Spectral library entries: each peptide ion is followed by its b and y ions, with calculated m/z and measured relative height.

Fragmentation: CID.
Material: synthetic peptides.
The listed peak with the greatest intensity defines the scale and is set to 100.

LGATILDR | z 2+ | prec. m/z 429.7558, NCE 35
<peaks>
171.113(30) b2
175.119(7) y1
242.150(19) b3
258.661(1) y4^2+
290.146(19) y2
343.198(23) b4
344.703(12) y6^2+
403.230(100) y3
456.282(27) b5
516.314(72) y4
569.366(7) b6
617.362(67) y5
684.393(5) b7
688.399(53) y6
745.420(42) y7
</peaks>

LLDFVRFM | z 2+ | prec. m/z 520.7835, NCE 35
<peaks>
227.175(29) b2
276.652(6) y4^2+
297.127(8) y2
342.202(17) b3
350.186(4) y5^2+
407.699(4) y6^2+
446.258(10) b7^2+
453.228(24) y3
464.241(12) y7^2+
489.271(53) b4
552.296(28) y4
588.339(10) b5
699.365(21) y5
744.440(10) b6
814.392(100) y6
891.509(7) b7
</peaks>

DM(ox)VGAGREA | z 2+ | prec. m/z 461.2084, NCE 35
<peaks>
216.614(7) y4^2+
252.132(2) y5^2+
263.070(43) b2
352.163(1) b7^2+
362.138(34) b3
375.199(3) y3
403.695(7) y8^2+
416.685(44) b8^2+
419.159(11) b4
432.220(47) y4
490.197(16) b5
503.257(21) y5
560.279(100) y6
659.347(60) y7
703.319(4) b7
</peaks>

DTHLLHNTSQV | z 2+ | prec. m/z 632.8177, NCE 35
<peaks>
246.145(4) y2
333.177(4) y3
354.141(4) b3
434.225(1) y4
466.733(9) b8^2+
467.225(11) b4
510.249(10) b9^2+
524.780(19) y9^2+
548.267(4) y5
574.278(100) b10^2+
575.304(18) y10^2+
580.309(8) b5
685.326(9) y6
717.368(8) b6
798.410(9) y7
831.411(6) b7
911.495(7) y8
932.458(13) b8
1019.490(13) b9
</peaks>

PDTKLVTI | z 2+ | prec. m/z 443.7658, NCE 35
<peaks>
132.102(9) y1
213.087(40) b2
233.150(84) y2
314.135(17) b3
327.695(6) b6^2+
332.218(8) y3
378.219(87) b7^2+
395.239(2) y7^2+
555.314(16) b5
573.397(11) y5
654.382(100) b6
674.445(82) y6
755.430(53) b7
789.472(38) y7
</peaks>

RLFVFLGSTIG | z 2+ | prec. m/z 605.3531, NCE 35
<peaks>
417.261(8) b3
434.225(12) y5
460.771(8) b8^2+
511.295(25) b9^2+
516.329(21) b4
547.309(33) y6
567.837(100) b10^2+
663.398(12) b5
694.377(12) y7
776.482(29) b6
793.445(17) y8
833.503(8) b7
920.535(12) b8
1021.583(33) b9
</peaks>

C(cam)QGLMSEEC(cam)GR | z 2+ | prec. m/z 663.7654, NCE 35
<peaks>
232.140(6) y2
289.096(23) b2
346.118(37) b3
369.148(6) y6^2+
392.171(14) y3
434.668(6) y7^2+
459.202(29) b4
491.210(6) y8^2+
519.721(9) y9^2+
521.214(26) y4
583.750(11) y10^2+
590.242(86) b5
650.256(29) y5
677.275(6) b6
737.288(100) y6
806.317(9) b7
868.329(100) y7
935.360(6) b8
981.413(20) y8
1038.434(80) y9
1095.390(6) b9
1152.412(9) b10
</peaks>